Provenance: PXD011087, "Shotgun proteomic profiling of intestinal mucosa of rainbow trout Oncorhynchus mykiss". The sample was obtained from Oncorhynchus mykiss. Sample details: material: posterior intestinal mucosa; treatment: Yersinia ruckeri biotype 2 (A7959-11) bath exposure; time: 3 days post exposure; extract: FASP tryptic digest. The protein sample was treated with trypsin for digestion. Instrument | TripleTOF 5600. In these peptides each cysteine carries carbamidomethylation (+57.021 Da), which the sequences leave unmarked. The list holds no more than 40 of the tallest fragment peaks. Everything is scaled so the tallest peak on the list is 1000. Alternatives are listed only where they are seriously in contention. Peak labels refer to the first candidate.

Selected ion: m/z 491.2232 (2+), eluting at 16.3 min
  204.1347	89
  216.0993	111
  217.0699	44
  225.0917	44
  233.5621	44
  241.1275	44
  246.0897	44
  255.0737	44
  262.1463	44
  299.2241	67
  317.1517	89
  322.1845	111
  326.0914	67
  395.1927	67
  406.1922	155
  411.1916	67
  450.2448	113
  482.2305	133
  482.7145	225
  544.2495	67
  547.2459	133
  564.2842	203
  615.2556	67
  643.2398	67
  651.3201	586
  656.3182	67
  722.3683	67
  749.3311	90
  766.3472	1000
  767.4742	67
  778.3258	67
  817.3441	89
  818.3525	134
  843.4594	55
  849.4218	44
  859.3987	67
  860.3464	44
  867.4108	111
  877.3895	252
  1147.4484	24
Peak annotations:
216.0993	b2+
322.1845	y2+
450.2448	y3+
482.7145	p-NH3++
564.2842	y4+
643.2398	b6-NH3+
651.3201	y5+
749.3311	y6-NH3+
766.3472	y6+
867.4108	y7+
Peptide call: NTDSNQFR
ID confidence: 0.99
Lower-ranked matches: none close
Elemental formula: C39H60N14O16 | Theoretical neutral mass: 980.4312 Da | Bond coverage: 6 of 7 | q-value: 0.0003